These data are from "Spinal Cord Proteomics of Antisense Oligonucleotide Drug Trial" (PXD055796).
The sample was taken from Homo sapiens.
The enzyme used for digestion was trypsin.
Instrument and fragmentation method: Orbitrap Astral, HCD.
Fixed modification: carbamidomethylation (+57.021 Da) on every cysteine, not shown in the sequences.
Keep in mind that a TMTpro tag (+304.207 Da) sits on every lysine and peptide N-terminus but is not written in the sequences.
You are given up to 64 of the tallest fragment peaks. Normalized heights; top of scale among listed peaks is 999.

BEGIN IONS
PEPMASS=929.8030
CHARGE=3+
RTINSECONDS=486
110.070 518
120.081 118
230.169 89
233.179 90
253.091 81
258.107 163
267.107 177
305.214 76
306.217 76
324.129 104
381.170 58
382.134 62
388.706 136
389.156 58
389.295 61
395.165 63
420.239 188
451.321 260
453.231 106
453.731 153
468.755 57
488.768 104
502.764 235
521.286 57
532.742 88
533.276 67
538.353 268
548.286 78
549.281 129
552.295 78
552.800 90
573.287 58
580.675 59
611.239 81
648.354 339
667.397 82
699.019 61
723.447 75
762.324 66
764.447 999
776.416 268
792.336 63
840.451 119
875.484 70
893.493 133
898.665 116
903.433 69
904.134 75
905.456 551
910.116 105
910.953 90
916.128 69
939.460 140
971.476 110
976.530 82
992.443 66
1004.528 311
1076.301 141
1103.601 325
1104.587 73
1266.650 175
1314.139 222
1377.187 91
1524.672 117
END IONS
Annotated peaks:
* 451.32 = y(1)
* 538.35 = y(2)
* 667.40 = y(3)
* 764.45 = y(4)
* 893.49 = y(5)
* 573.29 = y(7)++
* 420.24 = b(1)
* 549.28 = b(2)
* 648.35 = b(3)
* 776.42 = b(4)
* 905.46 = b(5)
* 1004.53 = b(6)
* 1103.60 = b(7)
* 1266.65 = b(8)
* 875.48 = y(5)-H2O
* 939.46 = b(14)-NH3++
* 521.29 = a(2)
* 976.53 = a(6)
* 253.09 = internal-DH
* 258.11 = internal-QE
* 267.11 = internal-HE
* 324.13 = internal-ADH
* 382.13 = internal-DHE
* 395.17 = internal-AADH
* 110.07 = Imm-H
* 120.08 = Imm-F
* 305.21 = tag ion
Best hit: DEVQEVVYFSAADHEPESK (prob. 0.99)
Chemical formula: C111[13C]14H189N25[15N]4O42
Intensity explained: 62%
Backbone bonds with an ion: 14 of 18
Protein match: Secernin-1 (SCRN1, Q12765)
Stretches of unproven order: F9-A12, D13-H14